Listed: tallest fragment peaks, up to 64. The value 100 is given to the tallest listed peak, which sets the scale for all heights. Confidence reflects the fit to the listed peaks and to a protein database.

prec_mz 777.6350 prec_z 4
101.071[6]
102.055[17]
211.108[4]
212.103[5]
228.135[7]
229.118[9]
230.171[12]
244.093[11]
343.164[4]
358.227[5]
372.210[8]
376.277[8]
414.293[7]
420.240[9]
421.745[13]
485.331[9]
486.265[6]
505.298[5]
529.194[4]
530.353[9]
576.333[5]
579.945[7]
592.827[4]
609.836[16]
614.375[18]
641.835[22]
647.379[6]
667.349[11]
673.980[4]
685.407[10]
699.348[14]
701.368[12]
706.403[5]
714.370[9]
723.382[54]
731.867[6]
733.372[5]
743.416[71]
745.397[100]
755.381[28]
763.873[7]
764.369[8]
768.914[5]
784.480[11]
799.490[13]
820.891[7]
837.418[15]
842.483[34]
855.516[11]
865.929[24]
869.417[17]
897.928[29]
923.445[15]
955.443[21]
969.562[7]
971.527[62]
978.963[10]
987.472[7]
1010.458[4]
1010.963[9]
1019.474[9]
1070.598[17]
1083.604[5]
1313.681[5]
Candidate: (tmt)-ALAEEVEVQDGPNEDGNMFM(ox)RPGK(tmt) 60% or (tmt)-ALAEEVEVQDGPNEDGNM(ox)FMRPGK(tmt) 40%
From protein: Cytochrome c-1 (Cyc1, D3ZFQ8)
Protein positions: 148-171
Protein's organism: Rattus norvegicus
Measured neutral mass: 3106.511 Da
Ion assignments (best match): 376.277 = y1, 530.353 = y3, 641.835 = y9++, 699.348 = y10++, 763.873 = y11++, 820.891 = y12++, 869.417 = y13++, 579.945 = y13+++, 897.928 = y14++, 955.443 = y15++, 1019.474 = y16++, 414.293 = b2, 485.331 = b3, 614.375 = b4, 743.416 = b5, 842.483 = b6, 971.527 = b7, 1070.598 = b8, 1313.681 = b10, 609.836 = y9-CH4SO++, 667.349 = y10-CH4SO++, 731.867 = y11-CH4SO++, 837.418 = y13-CH4SO++, 865.929 = y14-CH4SO++, 923.445 = y15-CH4SO++, 987.472 = y16-CH4SO++, 1010.458 = y16-H2O++, 1010.963 = y16-NH3++, 211.108 = internal EV-H2O, 212.103 = internal PN, 228.135 = internal VQ, 229.118 = internal EV, 244.093 = internal QD, 343.164 = internal VQD, 101.071 = imm(Q), 102.055 = imm(E), 230.171 = whole tag, 764.369 = y11++ M+1

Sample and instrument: Sample origin: Rattus norvegicus. Sample conditions: material: adenohypophysis; multiplexed conditions: negative control and GnRH (gonadorelin) treated. Proteins were subjected to digestion with trypsin. The peptide ions were fragmented by HCD; the mass spectrometer was Q Exactive HF.